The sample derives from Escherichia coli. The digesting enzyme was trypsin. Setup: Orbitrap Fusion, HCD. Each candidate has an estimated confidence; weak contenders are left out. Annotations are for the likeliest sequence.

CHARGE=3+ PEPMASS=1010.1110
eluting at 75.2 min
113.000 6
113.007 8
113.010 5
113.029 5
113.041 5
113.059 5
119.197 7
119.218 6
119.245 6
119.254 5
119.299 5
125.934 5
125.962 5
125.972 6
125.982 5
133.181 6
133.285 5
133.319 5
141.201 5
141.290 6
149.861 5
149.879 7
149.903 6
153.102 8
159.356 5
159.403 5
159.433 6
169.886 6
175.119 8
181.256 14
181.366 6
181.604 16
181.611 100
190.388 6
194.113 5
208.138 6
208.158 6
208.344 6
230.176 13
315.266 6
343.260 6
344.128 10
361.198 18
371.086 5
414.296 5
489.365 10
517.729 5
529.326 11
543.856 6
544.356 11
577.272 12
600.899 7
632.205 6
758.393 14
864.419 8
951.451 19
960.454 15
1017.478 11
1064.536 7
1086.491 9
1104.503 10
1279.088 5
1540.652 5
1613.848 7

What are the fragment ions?
y8 (951.451); y2 (361.198); b7 (960.454); b5 (758.393); y4 (577.272); b3 (529.326); b8 (1017.478); int PMD (344.128); b9 (1104.503); b9-H2O (1086.491); y1 (175.119); y7 (864.419); y9 (1064.536); a1 (315.266); b1 (343.260); b2 (414.296)

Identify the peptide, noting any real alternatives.
[TMT6plex]-LADNDSDGSPMDSDGEELSSSISEWR
Est. probability: 99%

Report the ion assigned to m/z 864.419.
m/z 864.419 is assigned as y7, that is, the last 7 residues (SSISEWR), charge 1+.